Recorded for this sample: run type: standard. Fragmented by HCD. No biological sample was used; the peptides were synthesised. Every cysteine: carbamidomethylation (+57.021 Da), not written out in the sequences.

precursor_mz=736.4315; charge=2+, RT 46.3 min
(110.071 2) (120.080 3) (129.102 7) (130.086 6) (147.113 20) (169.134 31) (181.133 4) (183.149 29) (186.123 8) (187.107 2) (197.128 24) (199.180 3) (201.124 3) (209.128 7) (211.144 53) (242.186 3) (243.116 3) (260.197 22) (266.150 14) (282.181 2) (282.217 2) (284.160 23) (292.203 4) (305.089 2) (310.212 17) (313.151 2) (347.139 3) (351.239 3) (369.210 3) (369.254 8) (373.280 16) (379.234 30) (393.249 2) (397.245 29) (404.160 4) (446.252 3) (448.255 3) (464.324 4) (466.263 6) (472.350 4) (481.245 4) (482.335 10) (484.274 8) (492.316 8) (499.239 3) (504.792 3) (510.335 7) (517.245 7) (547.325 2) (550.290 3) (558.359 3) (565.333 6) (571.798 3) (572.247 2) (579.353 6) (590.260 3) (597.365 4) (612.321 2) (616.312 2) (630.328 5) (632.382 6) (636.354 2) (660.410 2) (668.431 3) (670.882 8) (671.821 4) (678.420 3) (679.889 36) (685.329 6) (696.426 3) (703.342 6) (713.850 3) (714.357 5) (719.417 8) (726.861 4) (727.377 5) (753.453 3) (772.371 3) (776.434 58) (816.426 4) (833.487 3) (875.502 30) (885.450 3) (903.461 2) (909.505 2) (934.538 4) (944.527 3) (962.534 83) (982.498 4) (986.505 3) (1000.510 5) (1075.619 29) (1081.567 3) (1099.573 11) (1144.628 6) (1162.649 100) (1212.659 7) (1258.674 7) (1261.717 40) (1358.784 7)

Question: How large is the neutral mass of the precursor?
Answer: Take the m/z, subtract 1.00728, multiply what remains by 2, and you get 1470.848 Da.

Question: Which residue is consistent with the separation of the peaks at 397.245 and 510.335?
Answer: For a gap of 113.090, the match is leucine or isoleucine (L/I), with residue mass 113.084.

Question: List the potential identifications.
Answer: {"LPVSLSVGSCVIIK": 0.99}

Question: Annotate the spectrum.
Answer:
147.11 y1
260.20 y2
373.28 y3
472.35 y4
632.38 y5
719.42 y6
776.43 y7
875.50 y8
962.53 y9
1075.62 y10
1162.65 y11
1261.72 y12
1358.78 y13
679.89 y13^2
211.14 b2
310.21 b3
397.25 b4
510.34 b5
597.37 b6
696.43 b7
753.45 b8
1000.51 b10
1099.57 b11
1212.66 b12
129.10 y1-18
130.09 y1-17
242.19 y2-18
944.53 y9-18
1144.63 y11-18
670.88 y13-18^2
292.20 b3-18
379.23 b4-18
492.32 b5-18
579.35 b6-18
678.42 b7-18
982.50 b10-18
1081.57 b11-18
183.15 a2
282.22 a3
482.34 a5
668.43 a7
169.13 int PV-28
187.11 int VS
197.13 int PV
201.12 int SL
266.15 int PVS-18
284.16 int PVS
305.09 int GSC
347.14 int SCV
404.16 int VGSC
484.27 int PVSLS

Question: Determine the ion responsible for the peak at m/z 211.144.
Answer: m/z 211.144 = b2; the first 2 residues (LP), charge 1+.

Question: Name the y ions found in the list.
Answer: y1, y2, y3, y4, y5, y6, y7, y8, y9, y10, y11, y12 and y13.